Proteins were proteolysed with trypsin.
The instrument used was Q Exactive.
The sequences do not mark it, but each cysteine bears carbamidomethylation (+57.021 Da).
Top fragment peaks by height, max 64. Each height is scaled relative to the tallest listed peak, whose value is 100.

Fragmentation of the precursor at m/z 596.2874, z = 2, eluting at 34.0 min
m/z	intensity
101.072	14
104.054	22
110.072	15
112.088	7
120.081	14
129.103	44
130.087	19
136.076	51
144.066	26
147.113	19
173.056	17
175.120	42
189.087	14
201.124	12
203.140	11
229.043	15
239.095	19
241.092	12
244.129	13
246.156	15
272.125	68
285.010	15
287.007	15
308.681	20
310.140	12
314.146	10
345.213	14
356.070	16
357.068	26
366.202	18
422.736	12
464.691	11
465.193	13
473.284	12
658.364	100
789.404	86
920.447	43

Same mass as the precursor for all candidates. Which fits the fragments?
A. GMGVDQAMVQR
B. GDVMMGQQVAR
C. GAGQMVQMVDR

B fits best.

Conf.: 99%
Ion assignments: Imm-Q 101.072; Imm-M 104.054; Imm-R-NH3 112.088; b2 173.056; y1 175.120; a3 244.129; y2 246.156; b3 272.125; int GQQ 314.146; y4 473.284; y6 658.364; y7 789.404; y8 920.447